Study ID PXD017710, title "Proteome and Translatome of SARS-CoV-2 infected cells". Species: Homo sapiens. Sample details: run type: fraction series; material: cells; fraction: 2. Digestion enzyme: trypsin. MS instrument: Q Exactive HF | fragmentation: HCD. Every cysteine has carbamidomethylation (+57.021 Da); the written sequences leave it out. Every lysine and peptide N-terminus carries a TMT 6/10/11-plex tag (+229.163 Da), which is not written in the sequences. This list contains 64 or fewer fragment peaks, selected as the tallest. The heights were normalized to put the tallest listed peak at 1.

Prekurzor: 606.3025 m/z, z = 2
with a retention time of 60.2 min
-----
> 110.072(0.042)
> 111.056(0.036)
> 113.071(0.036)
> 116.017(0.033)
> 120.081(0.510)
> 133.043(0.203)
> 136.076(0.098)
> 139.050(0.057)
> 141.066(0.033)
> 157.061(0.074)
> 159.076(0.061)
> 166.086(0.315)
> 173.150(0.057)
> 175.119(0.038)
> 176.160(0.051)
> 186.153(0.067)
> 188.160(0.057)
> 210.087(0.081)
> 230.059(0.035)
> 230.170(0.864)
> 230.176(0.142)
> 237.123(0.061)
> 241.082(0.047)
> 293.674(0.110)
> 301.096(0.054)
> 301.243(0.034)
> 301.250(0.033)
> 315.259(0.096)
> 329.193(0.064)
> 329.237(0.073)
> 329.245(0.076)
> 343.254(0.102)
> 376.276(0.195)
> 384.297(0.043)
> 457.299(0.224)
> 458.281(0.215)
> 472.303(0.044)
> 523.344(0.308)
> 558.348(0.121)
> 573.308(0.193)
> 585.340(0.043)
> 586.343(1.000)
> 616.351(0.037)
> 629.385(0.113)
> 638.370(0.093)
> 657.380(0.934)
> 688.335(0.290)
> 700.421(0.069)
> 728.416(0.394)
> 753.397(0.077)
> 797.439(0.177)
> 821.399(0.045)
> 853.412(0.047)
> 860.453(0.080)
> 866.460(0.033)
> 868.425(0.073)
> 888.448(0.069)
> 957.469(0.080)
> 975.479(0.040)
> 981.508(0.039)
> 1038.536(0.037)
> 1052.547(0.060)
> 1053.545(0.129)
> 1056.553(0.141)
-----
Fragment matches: {"y1": 166.086, "y2": 237.123, "b1": 329.237, "b2": 457.299, "b3": 586.343, "b4": 657.380, "b5": 728.416, "b6": 888.448, "b7": 975.479, "b7-H2O": 957.469, "a1": 301.243, "a3": 558.348, "a4": 629.385, "a5": 700.421, "a6": 860.453, "int SA-H2O": 141.066, "int SA": 159.076, "Imm-F": 120.081, "Imm-C(cam)": 133.043, "cleaved tag": 230.170}
Best hit: VQEAACSAF
Reliability: 0.99
PTMs: only the fixed ones
Elemental formula: C49[13C]4H83N12[15N]O17S
Calculated monoisotopic mass: 1210.5855 Da
Explained intensity: 58%
Bonds covered: 8 of 8
Specificity: one end was not made by the enzyme
Order not shown by the fragments: none